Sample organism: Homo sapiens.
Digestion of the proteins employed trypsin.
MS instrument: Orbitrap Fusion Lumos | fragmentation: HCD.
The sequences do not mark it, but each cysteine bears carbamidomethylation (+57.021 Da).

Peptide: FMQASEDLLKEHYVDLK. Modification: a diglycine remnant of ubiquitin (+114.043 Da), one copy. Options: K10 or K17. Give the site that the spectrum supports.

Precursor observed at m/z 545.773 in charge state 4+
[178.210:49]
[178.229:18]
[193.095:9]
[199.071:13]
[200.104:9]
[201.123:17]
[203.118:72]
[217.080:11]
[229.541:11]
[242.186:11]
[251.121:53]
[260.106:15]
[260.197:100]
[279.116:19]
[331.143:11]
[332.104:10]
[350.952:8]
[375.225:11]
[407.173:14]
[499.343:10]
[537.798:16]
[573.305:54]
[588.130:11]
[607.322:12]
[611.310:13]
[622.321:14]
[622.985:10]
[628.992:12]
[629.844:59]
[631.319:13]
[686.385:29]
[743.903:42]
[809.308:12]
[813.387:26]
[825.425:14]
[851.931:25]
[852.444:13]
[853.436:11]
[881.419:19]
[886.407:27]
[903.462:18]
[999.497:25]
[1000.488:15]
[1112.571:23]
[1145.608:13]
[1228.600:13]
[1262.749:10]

Answer: K10 (FMQASEDLLK[+114.0429]EHYVDLK). The ions y2 at 260.197, y3 at 375.225 and y7 at 903.462 fit K10 and not K17.

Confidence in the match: 0.99
Ion assignments:
y2	260.197
y3	375.225
y7	903.462
y8	1145.608
y8++	573.305
y9++	629.844
y10++	686.385
y11++	743.903
y13++	851.931
b2	279.116
b3	407.173
b7	809.308
y2-H2O	242.186
a2	251.121
internal-SE-H2O	199.071
internal-QA	200.104
internal-SE	217.080
internal-MQ	260.106
internal-MQA	331.143